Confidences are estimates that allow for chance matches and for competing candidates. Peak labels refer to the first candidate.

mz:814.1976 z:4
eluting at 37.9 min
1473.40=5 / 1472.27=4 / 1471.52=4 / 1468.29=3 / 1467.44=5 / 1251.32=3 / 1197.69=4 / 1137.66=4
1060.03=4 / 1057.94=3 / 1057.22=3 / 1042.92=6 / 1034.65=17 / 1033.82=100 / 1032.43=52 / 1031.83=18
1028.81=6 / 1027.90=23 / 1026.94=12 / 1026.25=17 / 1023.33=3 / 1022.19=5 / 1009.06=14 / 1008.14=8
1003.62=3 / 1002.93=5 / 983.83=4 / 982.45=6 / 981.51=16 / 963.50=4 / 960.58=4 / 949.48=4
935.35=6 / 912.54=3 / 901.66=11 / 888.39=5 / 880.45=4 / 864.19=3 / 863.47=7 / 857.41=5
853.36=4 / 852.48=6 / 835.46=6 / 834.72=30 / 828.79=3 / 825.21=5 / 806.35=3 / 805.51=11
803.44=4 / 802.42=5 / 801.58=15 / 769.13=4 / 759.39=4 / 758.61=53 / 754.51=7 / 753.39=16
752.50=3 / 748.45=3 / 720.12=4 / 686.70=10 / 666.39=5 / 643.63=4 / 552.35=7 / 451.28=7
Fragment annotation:
| m/z | ion |
|---|---|
| 451.28 | y1 +K[+304.2071] |
| 552.35 | y2 +T |
| 666.39 | y3 +N |
| 753.39 | y4 +S |
| 852.48 | y5 +V |
| 981.51 | y6 +E |
| 1197.69 | y8 +TD |
| 949.48 | b6 |
| 748.45 | b8²⁺ +NK[+304.2071] |
| 686.70 | b10³⁺ +K[+304.2071]E |
| 758.61 | b12³⁺ +TD |
| 801.58 | b13³⁺ +E |
| 1251.32 | b14²⁺ +V |
| 834.72 | b14³⁺ |
| 901.66 | b16³⁺ +SN |
| 835.46 | y5-NH3 |
| 963.50 | y6-H2O |
| 754.51 | y4 M+1 |
| 853.36 | y5 M+1 |
| 982.45 | y6 M+1 |
Proposed sequence: [+304.2071]-ASENNENK[+304.2071]K[+304.2071]ETDEVSNTK[+304.2071] - 0.99
Chemical formula: C112[13C]28H233N29[15N]8O49 | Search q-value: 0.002 | Protein's organism: Homo sapiens | Observed mass: 3252.761 Da | Order not shown by the fragments: A1-E6, N7-K8, K9-E10, T11-D12

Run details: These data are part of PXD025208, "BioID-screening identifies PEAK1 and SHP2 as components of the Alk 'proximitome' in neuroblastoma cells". In terms of species, the sample is from Homo sapiens. The sample: strain: neuroblastoma cell line expressing inducible ALK-BirA*; material: cells; extract: streptavidin pull-down of biotinylated proteins. Proteins were digested with trypsin. Tandem mass spectra were obtained on Orbitrap Fusion Lumos by means of CID fragmentation. Fragments were measured at unit resolution, so match them within 0.5 m/z.